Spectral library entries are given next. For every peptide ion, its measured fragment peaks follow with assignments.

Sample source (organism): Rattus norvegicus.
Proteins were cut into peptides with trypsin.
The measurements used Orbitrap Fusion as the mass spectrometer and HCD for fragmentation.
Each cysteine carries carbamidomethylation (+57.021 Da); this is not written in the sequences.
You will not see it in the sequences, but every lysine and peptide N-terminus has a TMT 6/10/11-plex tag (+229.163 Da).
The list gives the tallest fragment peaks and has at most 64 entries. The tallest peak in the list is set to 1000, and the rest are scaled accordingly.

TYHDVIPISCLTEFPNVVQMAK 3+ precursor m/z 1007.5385
120.081|31 = immonium F
167.081|38
183.149|213 = int(IP-CO)
184.108|36 = int(PN-CO)
186.124|35
211.144|111 = int(IP)
212.103|302 = int(PN)
230.170|234 = whole tag
246.127|44
248.070|89 = int(SC)
248.181|31
266.150|34
280.166|103 = int(PIS-H2O)
283.177|37
298.176|118 = int(PIS)
302.177|31
311.172|264 = int(PNV)
316.174|80 = b3++
331.218|98 = b1
337.695|42
349.187|65
357.160|57
359.172|41 = int(FPN)
361.155|29 = int(ISC)
365.219|36
367.198|47
373.688|765 = b4++
376.277|248 = y1
409.225|187
410.240|47 = int(PNVV)
423.222|421 = b5++
430.212|40 = int(VQMA)
430.245|29
440.197|51
444.192|55
447.314|226 = y2
456.761|53
458.207|78 = int(PISC)
465.766|62
466.287|38 = a2
479.764|203 = b6++
494.282|161 = b2
528.291|61 = b7++
538.299|32 = int(PNVVQ)
543.296|30
578.354|225 = y3
603.346|50 = a3
631.341|104 = b3
654.329|41
674.383|31
688.401|31 = y4-H2O
689.387|85 = y4-NH3
706.413|252 = y4
746.368|1000 = b4
805.481|201 = y5
817.442|105 = a5
844.447|31
845.437|637 = b5
904.550|54 = y6
930.525|130 = a6
958.520|679 = b6
1018.593|43 = y7
1115.646|209 = y8
1168.657|41 = b8
Confidence: 99%

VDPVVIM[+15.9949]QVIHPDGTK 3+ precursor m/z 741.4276
120.081|457
136.076|147
169.134|111
175.119|306
188.159|97
230.170|1000 = whole tag
230.178|91
248.181|940
273.212|119
276.101|97
296.197|86 = int(PVV)
301.207|119
301.244|98 = a1
329.239|105 = b1
373.717|79 = y5++
376.277|308 = y1
386.261|86
402.162|71
426.774|114
433.241|108 = y6-H2O++
436.737|100
441.246|78
442.292|103
444.266|380 = b2
458.273|256
467.276|96
473.329|134
517.309|150
531.306|245
534.346|378 = y3
541.318|73 = b3
555.850|103
556.348|402
563.306|86
566.842|82
580.842|130
582.772|125
587.314|102
605.883|134
612.392|72 = a4
637.383|185
640.388|396 = b4
640.683|110
641.018|197
649.373|173 = y4
664.028|123
664.696|70
666.348|76
672.902|146
711.460|115 = a5
720.410|246
739.456|630 = b5
746.426|702 = y5
852.540|271 = b6
883.483|113 = y6
931.521|90
932.523|141
935.577|70 = b7-CH4SO
996.571|74 = y7
999.548|83
1063.635|85 = b8-CH4SO
1181.647|85
1323.723|183
1326.731|126
Confidence: 99%

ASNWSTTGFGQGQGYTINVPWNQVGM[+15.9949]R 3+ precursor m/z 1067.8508
120.081|186 = immonium F
125.071|63
136.075|146 = immonium Y
138.055|96
151.853|75
151.861|91
151.864|100
151.882|80
158.092|57 = y1-NH3
159.091|140 = immonium W
169.061|112
175.119|141 = y1
177.102|102
181.598|115
186.087|82
187.144|115
193.097|54
226.082|52
228.134|71
230.170|463 = whole tag
243.108|131 = int(GQG)
248.181|198
256.145|91
273.212|67 = a1
284.139|142
301.207|112 = b1
304.129|53 = int(GYT-H2O)
315.177|164 = y3-CH4SO
322.140|62 = int(GYT)
329.182|67 = int(TIN)
376.276|94
379.177|64 = y3
388.239|119 = b2
398.182|112 = int(PWN)
414.246|69 = y4-CH4SO
415.209|86
474.287|65 = a3
484.271|55 = b3-H2O
502.283|481 = b3
526.241|164 = int(PWNQ)
542.304|50 = y5-CH4SO
608.281|55
625.309|70 = int(PWNQV)
656.347|169 = y6-CH4SO
660.367|247 = a4
688.362|278 = b4
747.400|79 = a5
757.383|81 = b5-H2O
775.393|257 = b5
842.428|95 = y7-CH4SO
848.445|61 = a6
876.442|189 = b6
922.452|103
939.479|1000 = y8-CH4SO
949.495|68 = a7
959.477|87 = b7-H2O
977.490|158 = b7
1003.478|128 = y8
1034.510|267 = b8
1038.547|117 = y9-CH4SO
1152.591|211 = y10-CH4SO
1181.581|93 = b9
1238.597|80 = b10
1265.673|63 = y11-CH4SO
Confidence: 99%

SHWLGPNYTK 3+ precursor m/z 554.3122
132.081|42
136.076|48 = immonium Y
155.081|20 = int(GP)
159.092|739 = immonium W
167.081|33
173.150|18
176.160|22
184.108|30 = int(PN-CO)
187.086|18
188.160|16
212.103|103 = int(PN)
213.637|90
224.103|22
227.634|33 = b2++
230.170|277 = whole tag
241.129|15
247.197|14
248.181|41
250.119|21
252.098|15
262.145|15
269.125|29 = int(GPN)
289.207|36 = a1
297.671|42
299.192|34
306.677|48
311.669|15 = b3-H2O++
317.202|205 = b1
320.674|190 = b3++
330.145|31
354.214|49
363.219|32
375.167|18 = int(PNY)
376.276|329 = y1
377.217|30 = b4++
392.261|15
404.193|18
405.727|96 = b5++
408.256|21
424.251|21
426.267|232 = a2
436.251|110 = b2-H2O
454.261|1000 = b2
459.313|23 = y2-H2O
471.288|16
477.324|383 = y2
487.308|17
511.282|43
596.351|27
612.346|188 = a3
622.376|29 = y3-H2O
624.367|23
640.341|238 = b3
640.387|208 = y3
650.371|18
725.430|41 = a4
737.403|70 = y4-NH3
753.424|97 = b4
754.429|200 = y4
765.398|48
810.445|78 = b5
851.482|65 = y5
891.478|29 = y6-NH3
908.503|96 = y6
Confidence: 99%

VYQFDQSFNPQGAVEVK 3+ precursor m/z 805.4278
120.081|263 = immonium F
136.076|55 = immonium Y
173.149|49
175.119|74
186.153|52
188.160|54
225.098|82
226.118|101
230.170|928 = whole tag
238.119|79
239.114|115
244.093|66
248.181|176
265.129|248
267.109|128
283.140|1000 = int(PQG)
293.124|143
301.244|82 = a1
311.135|756
329.239|147 = b1
331.125|67 = int(DQS)
340.126|61
352.162|76
354.177|56 = int(PQGA)
370.172|108
376.276|746 = y1
380.157|59
391.161|76 = int(QFD)
398.167|284
473.329|119
475.345|151 = y2
478.193|61 = int(FDQS)
492.302|175 = b2
495.183|242
512.210|80
513.194|385
523.344|307
530.221|298
592.366|75 = a3
604.387|192 = y3
610.376|762
613.258|83
620.361|229 = b3
623.242|124
641.253|458
660.377|103
703.456|112 = y4
709.445|422
742.316|59
760.326|69
767.429|97 = b4
788.320|263
816.467|109
822.529|270
831.514|114 = y6
882.455|189 = b5
899.483|52
969.597|136
1010.513|76 = b6
1079.531|56 = b7-H2O
1080.627|66
1097.543|76 = b7
1097.655|62
1299.715|78 = y10-H2O
Confidence: 99%

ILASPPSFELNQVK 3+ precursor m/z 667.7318
120.081|562 = immonium F
136.076|75
175.119|98
181.599|95
183.113|55
230.170|945 = whole tag
248.181|375
264.134|172 = int(SPP-H2O)
272.172|74
273.212|61
277.118|87 = int(FE)
282.145|77 = int(SPP)
301.208|128
313.244|58
315.259|207 = a1
333.231|56
343.255|329 = b1
347.229|56
365.239|64
371.155|100
372.281|79
376.276|1000 = y1
386.261|76
400.276|169
429.214|81 = int(PPSF)
456.339|245 = b2
463.308|61
469.297|170
475.345|463 = y2
501.824|85
506.320|62
515.822|113
527.376|466 = b3
529.355|52
530.261|58
534.345|104
540.302|57
552.335|51
558.256|127 = int(PPSFE)
573.320|66
580.366|74
586.377|122 = y3-NH3
586.413|63 = a4
596.398|420 = b4-H2O
597.354|51
603.403|185 = y3
614.408|965 = b4
616.333|98
644.356|92
661.875|52
677.382|130
690.435|51
700.420|72 = y4-NH3
703.352|122
714.436|57
717.446|216 = y4
796.456|58
816.439|66
830.531|69 = y5
877.534|159 = b7-H2O
887.474|54
895.545|139 = b7
1050.557|59
1171.657|90 = b9
Confidence: 99%